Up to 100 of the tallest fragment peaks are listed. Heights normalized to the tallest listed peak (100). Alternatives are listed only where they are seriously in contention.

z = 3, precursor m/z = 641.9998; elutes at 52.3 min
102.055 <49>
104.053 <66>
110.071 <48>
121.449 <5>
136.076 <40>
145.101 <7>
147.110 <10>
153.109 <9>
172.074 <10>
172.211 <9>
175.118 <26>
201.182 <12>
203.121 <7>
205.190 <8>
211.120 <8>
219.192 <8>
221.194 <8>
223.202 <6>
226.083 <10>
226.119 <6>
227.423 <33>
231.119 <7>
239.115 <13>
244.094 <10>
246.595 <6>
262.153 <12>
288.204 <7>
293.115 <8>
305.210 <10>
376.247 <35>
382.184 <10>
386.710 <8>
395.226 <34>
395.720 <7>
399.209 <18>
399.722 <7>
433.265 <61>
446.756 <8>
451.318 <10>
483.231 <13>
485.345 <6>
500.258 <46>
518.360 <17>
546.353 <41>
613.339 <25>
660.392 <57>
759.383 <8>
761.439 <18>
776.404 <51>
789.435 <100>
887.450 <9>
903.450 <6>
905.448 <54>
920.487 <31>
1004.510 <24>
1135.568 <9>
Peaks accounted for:
102.055	E immonium
104.053	M immonium
110.071	H immonium
136.076	Y immonium
175.118	y1+
211.120	int(TH-CO)
226.083	int(NE-H2O)
239.115	int(TH)
244.094	int(NE)
262.153	y2+
305.210	intact tag
376.247	b1+
382.184	y3-NH3+
399.209	y3+
433.265	b2+
483.231	y4-NH3+
500.258	y4+
518.360	a3+
546.353	b3+
613.339	y5+
660.392	b4+
759.383	y6-NH3+
761.439	a5+
776.404	y6+
789.435	b5+
887.450	y7-H2O+
903.450	b6-NH3+
905.448	y7+
920.487	b6+
1004.510	y8+
1135.568	y9+
Best hit: (itraq8)-AGLNEMVEYITHSR
Estimated probability: 99%
Mods: an iTRAQ 8-plex tag on the N-terminus
Elemental formula: C76[13C]7H134N23[15N]O26S
Theoretical neutral mass: 1922.9827 Da
Backbone bonds with an ion: 13 of 13
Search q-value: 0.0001
Order not shown by the fragments: none

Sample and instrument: Organism(s): Capra hircus. Recorded for this sample: strain: Anhui white goat; material: ovary; itraq mix: prepubertal and pubertal ovaries. Proteins were cut into peptides with trypsin. Run on Q Exactive HF.